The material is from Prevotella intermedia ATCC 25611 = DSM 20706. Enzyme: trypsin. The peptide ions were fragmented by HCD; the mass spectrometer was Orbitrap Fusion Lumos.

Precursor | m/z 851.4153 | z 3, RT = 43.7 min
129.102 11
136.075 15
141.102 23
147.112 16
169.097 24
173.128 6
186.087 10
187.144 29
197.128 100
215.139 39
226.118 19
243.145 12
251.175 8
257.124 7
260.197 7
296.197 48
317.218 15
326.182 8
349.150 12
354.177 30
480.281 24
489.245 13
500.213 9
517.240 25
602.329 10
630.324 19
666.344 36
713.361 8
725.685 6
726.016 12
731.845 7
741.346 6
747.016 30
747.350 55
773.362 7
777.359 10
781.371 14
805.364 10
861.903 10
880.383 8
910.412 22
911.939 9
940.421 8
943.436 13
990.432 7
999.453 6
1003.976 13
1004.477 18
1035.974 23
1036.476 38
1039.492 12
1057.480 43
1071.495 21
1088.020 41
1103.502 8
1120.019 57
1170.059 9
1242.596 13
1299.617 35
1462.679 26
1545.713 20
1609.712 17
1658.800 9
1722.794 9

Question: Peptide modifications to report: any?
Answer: Yes, the following: oxidation on M10 and carbamidomethylation on K13.

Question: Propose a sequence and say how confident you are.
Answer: ITVPAGQYIM[Oxidation]YGK[Carbamidomethyl]FEDGEYGIK, 0.90

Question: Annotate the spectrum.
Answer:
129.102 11 y1-H2O
136.075 15 immonium Y
141.102 23 int PA-CO
147.112 16 y1
169.097 24 int PA
173.128 6 ?
186.087 10 int GQ
187.144 29 a2
197.128 100 b2-H2O
215.139 39 b2
226.118 19 int PAG
243.145 12 int GK[Carbamidomethyl]
251.175 8 ?
257.124 7 int AGQ
260.197 7 y2
296.197 48 b3-H2O
317.218 15 y3
326.182 8 ?
349.150 12 int GQY
354.177 30 int PAGQ
480.281 24 y4
489.245 13 ?
500.213 9 ?
517.240 25 int PAGQY
602.329 10 ?
630.324 19 int PAGQYI
666.344 36 y6
713.361 8 ?
725.685 6 ?
726.016 12 ?
731.845 7 y12^2
741.346 6 ?
747.016 30 y19^3
747.350 55 y19^3 iso1
773.362 7 y13-CH4SO^2
777.359 10 ?
781.371 14 y7
805.364 10 y13^2
861.903 10 y14^2
880.383 8 ?
910.412 22 y8
911.939 9 ?
940.421 8 ?
943.436 13 y15^2
990.432 7 ?
999.453 6 ?
1003.976 13 y17-CH4SO^2
1004.477 18 y17-CH4SO^2 iso1
1035.974 23 y17^2
1036.476 38 y17^2 iso1
1039.492 12 y18-CH4SO^2
1057.480 43 y9
1071.495 21 y18^2
1088.020 41 y19-CH4SO^2
1103.502 8 ?
1120.019 57 y19^2
1170.059 9 ?
1242.596 13 y10
1299.617 35 y11
1462.679 26 y12
1545.713 20 y13-CH4SO
1609.712 17 y13
1658.800 9 y14-CH4SO
1722.794 9 y14